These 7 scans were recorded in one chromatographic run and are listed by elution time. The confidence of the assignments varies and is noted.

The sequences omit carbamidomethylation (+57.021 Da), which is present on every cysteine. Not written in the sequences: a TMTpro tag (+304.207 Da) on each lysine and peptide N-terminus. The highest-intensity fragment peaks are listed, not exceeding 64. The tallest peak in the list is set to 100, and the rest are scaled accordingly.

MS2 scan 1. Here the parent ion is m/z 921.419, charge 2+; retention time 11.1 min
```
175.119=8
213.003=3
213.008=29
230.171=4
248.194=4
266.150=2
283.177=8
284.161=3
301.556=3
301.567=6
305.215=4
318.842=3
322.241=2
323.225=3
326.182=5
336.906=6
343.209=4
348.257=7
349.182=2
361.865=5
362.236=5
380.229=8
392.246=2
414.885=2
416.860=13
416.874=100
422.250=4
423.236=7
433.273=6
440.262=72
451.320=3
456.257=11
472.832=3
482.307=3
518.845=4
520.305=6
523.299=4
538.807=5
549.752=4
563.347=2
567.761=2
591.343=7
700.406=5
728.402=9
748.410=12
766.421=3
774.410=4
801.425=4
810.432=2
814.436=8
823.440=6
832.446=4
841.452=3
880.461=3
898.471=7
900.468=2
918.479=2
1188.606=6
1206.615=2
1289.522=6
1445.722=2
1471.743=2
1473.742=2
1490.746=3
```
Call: GASAHTS(ph)PQT(ph)PPAR 90%; alternatively GASAHT(ph)SPQT(ph)PPAR 5%
The peaks do not settle the modification site.
Explained intensity: 35%
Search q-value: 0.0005
From protein: GTPase-activating Rap/Ran-GAP domain-like protein 3 (Garnl3, Q3V0G7)
Peak assignments (first sequence):
```
175.119=8 [y1]
213.003=3 [unassigned]
213.008=29 [unassigned]
230.171=4 [unassigned]
248.194=4 [unassigned]
266.150=2 [internal PPA]
283.177=8 [unassigned]
284.161=3 [unassigned]
301.556=3 [unassigned]
301.567=6 [unassigned]
305.215=4 [intact tag]
318.842=3 [unassigned]
322.241=2 [unassigned]
323.225=3 [unassigned]
326.182=5 [y3-17]
336.906=6 [unassigned]
343.209=4 [y3]
348.257=7 [unassigned]
349.182=2 [unassigned]
361.865=5 [unassigned]
362.236=5 [b1]
380.229=8 [unassigned]
392.246=2 [unassigned]
414.885=2 [unassigned]
416.860=13 [unassigned]
416.874=100 [unassigned]
422.250=4 [y4-18]
423.236=7 [y4-17]
433.273=6 [b2]
440.262=72 [y4]
451.320=3 [unassigned]
456.257=11 [unassigned]
472.832=3 [unassigned]
482.307=3 [unassigned]
518.845=4 [unassigned]
520.305=6 [b3]
523.299=4 [y5-98]
538.807=5 [unassigned]
549.752=4 [unassigned]
563.347=2 [a4]
567.761=2 [unassigned]
591.343=7 [b4]
700.406=5 [a5]
728.402=9 [b5]
748.410=12 [y7-98]
766.421=3 [unassigned]
774.410=4 [unassigned]
801.425=4 [unassigned]
810.432=2 [unassigned]
814.436=8 [unassigned]
823.440=6 [unassigned]
832.446=4 [unassigned]
841.452=3 [unassigned]
880.461=3 [unassigned]
898.471=7 [b7-98]
900.468=2 [unassigned]
918.479=2 [unassigned]
1188.606=6 [unassigned]
1206.615=2 [unassigned]
1289.522=6 [unassigned]
1445.722=2 [unassigned]
1471.743=2 [unassigned]
1473.742=2 [unassigned]
1490.746=3 [unassigned]
```

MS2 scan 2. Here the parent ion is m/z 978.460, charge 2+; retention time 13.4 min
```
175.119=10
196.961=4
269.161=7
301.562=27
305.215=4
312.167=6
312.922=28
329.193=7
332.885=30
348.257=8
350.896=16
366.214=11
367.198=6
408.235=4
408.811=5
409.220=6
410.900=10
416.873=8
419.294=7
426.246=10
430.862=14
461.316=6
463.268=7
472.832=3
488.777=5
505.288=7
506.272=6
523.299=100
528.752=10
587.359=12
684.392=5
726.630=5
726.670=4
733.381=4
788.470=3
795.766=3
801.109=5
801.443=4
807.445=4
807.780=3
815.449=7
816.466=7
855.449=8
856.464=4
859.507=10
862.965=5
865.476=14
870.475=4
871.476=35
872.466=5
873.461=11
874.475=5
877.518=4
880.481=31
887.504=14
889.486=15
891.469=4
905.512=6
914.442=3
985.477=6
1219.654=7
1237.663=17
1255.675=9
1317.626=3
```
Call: RGS(ph)SAAAPPSS(ph)PPPGR 75%; alternatively RGSS(ph)AAAPPSS(ph)PPPGR 20%
The peaks do not settle the modification site.
From protein: Serine/threonine-protein kinase 32C (Stk32c, Q8QZV4)
Peak assignments (first sequence):
```
175.119=10 [y1]
196.961=4 [unassigned]
269.161=7 [unassigned]
301.562=27 [unassigned]
305.215=4 [intact tag]
312.167=6 [y3-17]
312.922=28 [unassigned]
329.193=7 [y3]
332.885=30 [unassigned]
348.257=8 [unassigned]
350.896=16 [unassigned]
366.214=11 [unassigned]
367.198=6 [unassigned]
408.235=4 [y4-18]
408.811=5 [unassigned]
409.220=6 [y4-17]
410.900=10 [unassigned]
416.873=8 [unassigned]
419.294=7 [unassigned]
426.246=10 [y4]
430.862=14 [unassigned]
461.316=6 [b1]
463.268=7 [unassigned]
472.832=3 [unassigned]
488.777=5 [unassigned]
505.288=7 [unassigned]
506.272=6 [y5-17]
523.299=100 [y5]
528.752=10 [unassigned]
587.359=12 [b3-98]
684.392=5 [unassigned]
726.630=5 [unassigned]
726.670=4 [unassigned]
733.381=4 [unassigned]
788.470=3 [unassigned]
795.766=3 [unassigned]
801.109=5 [unassigned]
801.443=4 [unassigned]
807.445=4 [unassigned]
807.780=3 [unassigned]
815.449=7 [unassigned]
816.466=7 [b6-98]
855.449=8 [unassigned]
856.464=4 [unassigned]
859.507=10 [unassigned]
862.965=5 [unassigned]
865.476=14 [unassigned]
870.475=4 [unassigned]
871.476=35 [unassigned]
872.466=5 [unassigned]
873.461=11 [y9-98]
874.475=5 [unassigned]
877.518=4 [unassigned]
880.481=31 [unassigned]
887.504=14 [b7-98]
889.486=15 [unassigned]
891.469=4 [unassigned]
905.512=6 [unassigned]
914.442=3 [b6]
985.477=6 [b7]
1219.654=7 [unassigned]
1237.663=17 [unassigned]
1255.675=9 [unassigned]
1317.626=3 [unassigned]
```

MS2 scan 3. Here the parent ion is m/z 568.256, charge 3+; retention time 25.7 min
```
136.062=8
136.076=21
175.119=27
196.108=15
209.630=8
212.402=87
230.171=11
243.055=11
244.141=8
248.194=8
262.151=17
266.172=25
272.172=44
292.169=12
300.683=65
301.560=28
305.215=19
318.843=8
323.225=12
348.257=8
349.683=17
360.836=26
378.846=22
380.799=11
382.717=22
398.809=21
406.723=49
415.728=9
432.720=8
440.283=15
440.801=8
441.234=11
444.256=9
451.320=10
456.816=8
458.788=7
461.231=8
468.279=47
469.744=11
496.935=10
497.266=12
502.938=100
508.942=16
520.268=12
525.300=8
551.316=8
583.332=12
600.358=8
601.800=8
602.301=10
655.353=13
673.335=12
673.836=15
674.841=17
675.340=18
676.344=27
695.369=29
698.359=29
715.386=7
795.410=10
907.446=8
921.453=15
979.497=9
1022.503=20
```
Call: YTGS(ph)PDS(ph)LRSR 85%; alternatively YT(ph)GSPDS(ph)LRSR 10%
The peaks do not settle the modification site.
Explained intensity: 30%
Peak assignments (first sequence):
```
136.062=8 [unassigned]
136.076=21 [immonium Y]
175.119=27 [y1]
196.108=15 [unassigned]
209.630=8 [y3(2+)]
212.402=87 [unassigned]
230.171=11 [unassigned]
243.055=11 [unassigned]
244.141=8 [y2-18]
248.194=8 [unassigned]
262.151=17 [y2]
266.172=25 [y4(2+)]
272.172=44 [unassigned]
292.169=12 [unassigned]
300.683=65 [y5-98(2+)]
301.560=28 [unassigned]
305.215=19 [intact tag]
318.843=8 [unassigned]
323.225=12 [unassigned]
348.257=8 [unassigned]
349.683=17 [unassigned]
360.836=26 [unassigned]
378.846=22 [unassigned]
380.799=11 [unassigned]
382.717=22 [unassigned]
398.809=21 [unassigned]
406.723=49 [y7-98(2+)]
415.728=9 [unassigned]
432.720=8 [unassigned]
440.283=15 [a1]
440.801=8 [unassigned]
441.234=11 [unassigned]
444.256=9 [unassigned]
451.320=10 [unassigned]
456.816=8 [unassigned]
458.788=7 [unassigned]
461.231=8 [unassigned]
468.279=47 [b1]
469.744=11 [unassigned]
496.935=10 [unassigned]
497.266=12 [unassigned]
502.938=100 [unassigned]
508.942=16 [unassigned]
520.268=12 [unassigned]
525.300=8 [unassigned]
551.316=8 [b2-18]
583.332=12 [unassigned]
600.358=8 [y5-98]
601.800=8 [unassigned]
602.301=10 [unassigned]
655.353=13 [unassigned]
673.335=12 [unassigned]
673.836=15 [unassigned]
674.841=17 [unassigned]
675.340=18 [unassigned]
676.344=27 [unassigned]
695.369=29 [b4-98]
698.359=29 [unassigned]
715.386=7 [y6-98]
795.410=10 [unassigned]
907.446=8 [b6-98]
921.453=15 [unassigned]
979.497=9 [unassigned]
1022.503=20 [unassigned]
```

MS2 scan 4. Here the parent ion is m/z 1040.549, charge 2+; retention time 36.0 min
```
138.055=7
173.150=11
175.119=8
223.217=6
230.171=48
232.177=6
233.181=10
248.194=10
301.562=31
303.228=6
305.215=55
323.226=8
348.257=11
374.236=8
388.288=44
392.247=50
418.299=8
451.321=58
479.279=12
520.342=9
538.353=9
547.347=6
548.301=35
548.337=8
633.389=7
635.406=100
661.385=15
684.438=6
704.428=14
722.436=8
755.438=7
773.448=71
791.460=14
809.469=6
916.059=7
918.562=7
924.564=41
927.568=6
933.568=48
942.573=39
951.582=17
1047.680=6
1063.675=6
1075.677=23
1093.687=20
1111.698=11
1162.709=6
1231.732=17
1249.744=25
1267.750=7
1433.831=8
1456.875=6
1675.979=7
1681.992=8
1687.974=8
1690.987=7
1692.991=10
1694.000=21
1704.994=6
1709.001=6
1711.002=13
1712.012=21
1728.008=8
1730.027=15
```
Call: SSS(ph)LKS(ph)SPSK 55%; alternatively SSS(ph)LKSS(ph)PSK 35%; alternatively SSSLKS(ph)S(ph)PSK 5%
The peaks do not settle the modification site.
From protein: Phosphatidylinositol 4-phosphate 5-kinase type-1 gamma (Pip5k1c, O70161)
Peak assignments (first sequence):
```
138.055=7 [unassigned]
173.150=11 [unassigned]
175.119=8 [unassigned]
223.217=6 [unassigned]
230.171=48 [unassigned]
232.177=6 [unassigned]
233.181=10 [unassigned]
248.194=10 [unassigned]
301.562=31 [unassigned]
303.228=6 [unassigned]
305.215=55 [intact tag]
323.226=8 [unassigned]
348.257=11 [unassigned]
374.236=8 [unassigned]
388.288=44 [unassigned]
392.247=50 [b1]
418.299=8 [unassigned]
451.321=58 [y1]
479.279=12 [b2]
520.342=9 [y2-18]
538.353=9 [y2]
547.347=6 [b5-98(2+)]
548.301=35 [b3-98]
548.337=8 [unassigned]
633.389=7 [unassigned]
635.406=100 [y3]
661.385=15 [unassigned]
684.438=6 [unassigned]
704.428=14 [y4-18]
722.436=8 [y4]
755.438=7 [unassigned]
773.448=71 [unassigned]
791.460=14 [y5-98]
809.469=6 [unassigned]
916.059=7 [unassigned]
918.562=7 [unassigned]
924.564=41 [unassigned]
927.568=6 [unassigned]
933.568=48 [unassigned]
942.573=39 [unassigned]
951.582=17 [unassigned]
1047.680=6 [unassigned]
1063.675=6 [unassigned]
1075.677=23 [unassigned]
1093.687=20 [b5-98]
1111.698=11 [unassigned]
1162.709=6 [unassigned]
1231.732=17 [unassigned]
1249.744=25 [unassigned]
1267.750=7 [unassigned]
1433.831=8 [unassigned]
1456.875=6 [unassigned]
1675.979=7 [unassigned]
1681.992=8 [unassigned]
1687.974=8 [unassigned]
1690.987=7 [unassigned]
1692.991=10 [unassigned]
1694.000=21 [unassigned]
1704.994=6 [unassigned]
1709.001=6 [unassigned]
1711.002=13 [unassigned]
1712.012=21 [unassigned]
1728.008=8 [unassigned]
1730.027=15 [unassigned]
```

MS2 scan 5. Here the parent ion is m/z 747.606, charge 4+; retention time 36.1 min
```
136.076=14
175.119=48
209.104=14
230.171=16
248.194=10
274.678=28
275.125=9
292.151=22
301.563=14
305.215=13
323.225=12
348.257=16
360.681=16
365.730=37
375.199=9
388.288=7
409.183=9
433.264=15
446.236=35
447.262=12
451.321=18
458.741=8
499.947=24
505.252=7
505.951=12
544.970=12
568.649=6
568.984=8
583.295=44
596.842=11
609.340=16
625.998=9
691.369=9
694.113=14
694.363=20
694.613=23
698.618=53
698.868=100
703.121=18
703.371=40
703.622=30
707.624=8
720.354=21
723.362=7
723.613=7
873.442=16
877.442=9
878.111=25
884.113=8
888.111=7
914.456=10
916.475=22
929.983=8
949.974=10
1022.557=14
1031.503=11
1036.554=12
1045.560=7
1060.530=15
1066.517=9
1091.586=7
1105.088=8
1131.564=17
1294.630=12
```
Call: SRLS(ph)YAGGRPPS(ph)YAGSPVHHAAER 90%; alternatively S(ph)RLSYAGGRPPS(ph)YAGSPVHHAAER 10%
The peaks do not settle the modification site.
Explained intensity: 37%
From protein: SRC kinase signaling inhibitor 1 (Srcin1, Q9QWI6)
Peak assignments (first sequence):
```
136.076=14 [immonium Y]
175.119=48 [y1]
209.104=14 [unassigned]
230.171=16 [unassigned]
248.194=10 [unassigned]
274.678=28 [b2(2+)]
275.125=9 [unassigned]
292.151=22 [y5(2+)]
301.563=14 [unassigned]
305.215=13 [intact tag]
323.225=12 [unassigned]
348.257=16 [unassigned]
360.681=16 [y6(2+)]
365.730=37 [b4-98(2+)]
375.199=9 [y3]
388.288=7 [unassigned]
409.183=9 [internal HAAE]
433.264=15 [unassigned]
446.236=35 [y4]
447.262=12 [b5-98(2+)]
451.321=18 [unassigned]
458.741=8 [y8(2+)]
499.947=24 [unassigned]
505.252=7 [unassigned]
505.951=12 [unassigned]
544.970=12 [unassigned]
568.649=6 [unassigned]
568.984=8 [unassigned]
583.295=44 [y5]
596.842=11 [unassigned]
609.340=16 [unassigned]
625.998=9 [unassigned]
691.369=9 [unassigned]
694.113=14 [unassigned]
694.363=20 [unassigned]
694.613=23 [unassigned]
698.618=53 [unassigned]
698.868=100 [unassigned]
703.121=18 [unassigned]
703.371=40 [unassigned]
703.622=30 [unassigned]
707.624=8 [unassigned]
720.354=21 [y6]
723.362=7 [unassigned]
723.613=7 [unassigned]
873.442=16 [unassigned]
877.442=9 [unassigned]
878.111=25 [unassigned]
884.113=8 [unassigned]
888.111=7 [unassigned]
914.456=10 [y18-98(2+)]
916.475=22 [y8]
929.983=8 [unassigned]
949.974=10 [y19-98(2+)]
1022.557=14 [unassigned]
1031.503=11 [y20-98(2+)]
1036.554=12 [unassigned]
1045.560=7 [unassigned]
1060.530=15 [y10]
1066.517=9 [unassigned]
1091.586=7 [unassigned]
1105.088=8 [unassigned]
1131.564=17 [y11]
1294.630=12 [y12]
```

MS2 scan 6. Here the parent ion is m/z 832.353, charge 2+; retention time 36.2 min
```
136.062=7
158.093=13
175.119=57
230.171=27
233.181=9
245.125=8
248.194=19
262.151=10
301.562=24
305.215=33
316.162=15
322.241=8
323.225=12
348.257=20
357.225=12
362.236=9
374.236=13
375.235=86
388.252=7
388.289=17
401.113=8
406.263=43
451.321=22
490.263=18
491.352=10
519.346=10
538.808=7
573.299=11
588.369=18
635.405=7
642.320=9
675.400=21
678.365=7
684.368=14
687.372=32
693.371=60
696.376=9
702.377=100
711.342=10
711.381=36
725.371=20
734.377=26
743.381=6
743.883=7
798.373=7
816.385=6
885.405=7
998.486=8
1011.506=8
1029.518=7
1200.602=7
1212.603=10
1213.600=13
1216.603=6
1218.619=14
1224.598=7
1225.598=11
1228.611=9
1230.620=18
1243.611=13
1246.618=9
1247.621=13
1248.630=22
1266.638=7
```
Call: TLS(ph)SS(ph)SM(ox)DLSR 40%; alternatively TLS(ph)SSS(ph)M(ox)DLSR 35%; alternatively TLSS(ph)S(ph)SM(ox)DLSR 10%; alternatively TLSS(ph)SS(ph)M(ox)DLSR 10%
The peaks do not settle the modification site.
From protein: Kinesin light chain (Klc2, Q91YS4)
Peak assignments (first sequence):
```
136.062=7 [unassigned]
158.093=13 [y1-17]
175.119=57 [y1]
230.171=27 [unassigned]
233.181=9 [unassigned]
245.125=8 [y2-17]
248.194=19 [unassigned]
262.151=10 [y2]
301.562=24 [unassigned]
305.215=33 [intact tag]
316.162=15 [unassigned]
322.241=8 [unassigned]
323.225=12 [unassigned]
348.257=20 [unassigned]
357.225=12 [y3-18]
362.236=9 [unassigned]
374.236=13 [unassigned]
375.235=86 [y3]
388.252=7 [unassigned]
388.289=17 [unassigned]
401.113=8 [unassigned]
406.263=43 [b1]
451.321=22 [unassigned]
490.263=18 [y4]
491.352=10 [a2]
519.346=10 [b2]
538.808=7 [unassigned]
573.299=11 [y5-64]
588.369=18 [b3-98]
635.405=7 [unassigned]
642.320=9 [unassigned]
675.400=21 [b4-98]
678.365=7 [unassigned]
684.368=14 [unassigned]
687.372=32 [unassigned]
693.371=60 [unassigned]
696.376=9 [unassigned]
702.377=100 [unassigned]
711.342=10 [unassigned]
711.381=36 [unassigned]
725.371=20 [unassigned]
734.377=26 [unassigned]
743.381=6 [unassigned]
743.883=7 [unassigned]
798.373=7 [unassigned]
816.385=6 [unassigned]
885.405=7 [unassigned]
998.486=8 [unassigned]
1011.506=8 [unassigned]
1029.518=7 [unassigned]
1200.602=7 [unassigned]
1212.603=10 [unassigned]
1213.600=13 [unassigned]
1216.603=6 [unassigned]
1218.619=14 [unassigned]
1224.598=7 [unassigned]
1225.598=11 [unassigned]
1228.611=9 [unassigned]
1230.620=18 [unassigned]
1243.611=13 [unassigned]
1246.618=9 [unassigned]
1247.621=13 [unassigned]
1248.630=22 [unassigned]
1266.638=7 [unassigned]
```

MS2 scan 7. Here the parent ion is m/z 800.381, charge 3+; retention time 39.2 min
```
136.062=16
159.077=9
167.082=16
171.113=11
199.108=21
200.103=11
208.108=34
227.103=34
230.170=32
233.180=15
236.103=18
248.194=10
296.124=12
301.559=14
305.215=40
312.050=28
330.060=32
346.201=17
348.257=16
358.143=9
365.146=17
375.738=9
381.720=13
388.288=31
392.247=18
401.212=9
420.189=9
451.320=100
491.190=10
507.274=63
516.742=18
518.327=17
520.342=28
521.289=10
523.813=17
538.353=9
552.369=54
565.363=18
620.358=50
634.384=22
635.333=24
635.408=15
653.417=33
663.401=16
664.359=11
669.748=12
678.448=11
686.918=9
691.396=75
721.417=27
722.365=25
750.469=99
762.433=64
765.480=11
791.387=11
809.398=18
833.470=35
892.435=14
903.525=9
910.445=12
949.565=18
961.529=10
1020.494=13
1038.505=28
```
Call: SENSSTQSS(ph)PEMPTTK 90%; alternatively SENSSTQS(ph)SPEMPTTK 10%
The peaks do not settle the modification site.
Explained intensity: 35%
From protein: Rap1 GTPase-activating protein 1 (Rap1gap, A2ALS5)
Peak assignments (first sequence):
```
136.062=16 [unassigned]
159.077=9 [unassigned]
167.082=16 [unassigned]
171.113=11 [unassigned]
199.108=21 [unassigned]
200.103=11 [unassigned]
208.108=34 [unassigned]
227.103=34 [unassigned]
230.170=32 [unassigned]
233.180=15 [unassigned]
236.103=18 [unassigned]
248.194=10 [unassigned]
296.124=12 [unassigned]
301.559=14 [unassigned]
305.215=40 [intact tag]
312.050=28 [unassigned]
330.060=32 [unassigned]
346.201=17 [unassigned]
348.257=16 [unassigned]
358.143=9 [internal PEM]
365.146=17 [unassigned]
375.738=9 [y4(2+)]
381.720=13 [unassigned]
388.288=31 [unassigned]
392.247=18 [b1]
401.212=9 [unassigned]
420.189=9 [unassigned]
451.320=100 [y1]
491.190=10 [unassigned]
507.274=63 [unassigned]
516.742=18 [unassigned]
518.327=17 [unassigned]
520.342=28 [unassigned]
521.289=10 [b2]
523.813=17 [unassigned]
538.353=9 [unassigned]
552.369=54 [y2]
565.363=18 [unassigned]
620.358=50 [unassigned]
634.384=22 [unassigned]
635.333=24 [b3]
635.408=15 [y3-18]
653.417=33 [y3]
663.401=16 [unassigned]
664.359=11 [unassigned]
669.748=12 [unassigned]
678.448=11 [unassigned]
686.918=9 [unassigned]
691.396=75 [unassigned]
721.417=27 [unassigned]
722.365=25 [b4]
750.469=99 [y4]
762.433=64 [unassigned]
765.480=11 [unassigned]
791.387=11 [b5-18]
809.398=18 [b5]
833.470=35 [unassigned]
892.435=14 [b6-18]
903.525=9 [unassigned]
910.445=12 [b6]
949.565=18 [unassigned]
961.529=10 [unassigned]
1020.494=13 [b7-18]
1038.505=28 [b7]
```

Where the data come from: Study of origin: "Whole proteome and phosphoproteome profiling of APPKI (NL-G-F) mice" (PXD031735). Species sampled: Mus musculus. Sample conditions: material: brain. The protein sample was treated with trypsin for digestion. Precursors were fragmented using HCD; instrument: Q Exactive HF.